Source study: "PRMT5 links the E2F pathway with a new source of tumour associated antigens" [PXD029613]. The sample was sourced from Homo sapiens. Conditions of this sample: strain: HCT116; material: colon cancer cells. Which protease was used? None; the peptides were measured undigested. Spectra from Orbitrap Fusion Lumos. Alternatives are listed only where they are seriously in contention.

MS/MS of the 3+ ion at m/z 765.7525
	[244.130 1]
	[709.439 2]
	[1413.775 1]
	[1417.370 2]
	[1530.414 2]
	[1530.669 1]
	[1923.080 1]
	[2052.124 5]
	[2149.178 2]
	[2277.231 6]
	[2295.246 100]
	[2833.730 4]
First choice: PKRKAEGDAKGDKAKVKDEPQ - low
Observed mass: 2294.236 Da
Marked peaks: 244.130 is y2, 1413.775 is y13, 1923.080 is b18, 2052.124 is b19, 2149.178 is b20, 2295.246 is precursor